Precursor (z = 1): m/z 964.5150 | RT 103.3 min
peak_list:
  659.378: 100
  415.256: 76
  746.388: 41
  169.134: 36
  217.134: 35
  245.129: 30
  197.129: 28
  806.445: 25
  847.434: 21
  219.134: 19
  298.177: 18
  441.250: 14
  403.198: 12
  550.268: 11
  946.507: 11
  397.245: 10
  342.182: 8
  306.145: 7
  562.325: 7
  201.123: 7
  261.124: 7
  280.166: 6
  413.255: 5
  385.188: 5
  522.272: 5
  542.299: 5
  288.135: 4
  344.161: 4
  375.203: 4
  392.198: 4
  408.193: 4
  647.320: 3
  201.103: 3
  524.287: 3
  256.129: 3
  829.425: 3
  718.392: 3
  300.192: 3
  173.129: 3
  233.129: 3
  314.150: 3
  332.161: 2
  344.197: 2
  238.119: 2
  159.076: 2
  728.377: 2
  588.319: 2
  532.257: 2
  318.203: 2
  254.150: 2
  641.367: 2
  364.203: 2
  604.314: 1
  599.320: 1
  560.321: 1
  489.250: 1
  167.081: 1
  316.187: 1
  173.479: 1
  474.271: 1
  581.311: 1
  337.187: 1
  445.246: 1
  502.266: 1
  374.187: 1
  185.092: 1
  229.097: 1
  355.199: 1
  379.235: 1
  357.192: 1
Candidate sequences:
  SAFPFPVTV (99%)
Calculated mass: 963.5066 Da | Intensity explained: 89% | Order not fixed by the main ion series: S1-A2
Fragment assignments:
159.076 b2
169.134 internal-PV-CO
197.129 internal-PV
201.123 y2-H2O
217.134 internal-FP-CO
219.134 y2
245.129 internal-FP
280.166 internal-PVT-H2O
298.177 internal-PVT
300.192 y3-H2O
306.145 b3
318.203 y3
342.182 internal-PFP
344.197 internal-FPV
375.203 a4
385.188 b4-H2O
392.198 internal-FPF
397.245 y4-H2O
403.198 b4
415.256 y4
441.250 internal-PFPV
445.246 internal-FPVT
489.250 internal-FPFP
522.272 a5
532.257 b5-H2O
542.299 internal-PFPVT
550.268 b5
562.325 y5
641.367 y6-H2O
647.320 b6
659.378 y6
718.392 a7
728.377 b7-H2O
746.388 b7
806.445 y7
829.425 b8-H2O
847.434 b8
946.507 precursor-H2O

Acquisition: Organism(s): Homo sapiens. Measurement was carried out with no protease digestion. Run on Orbitrap Fusion.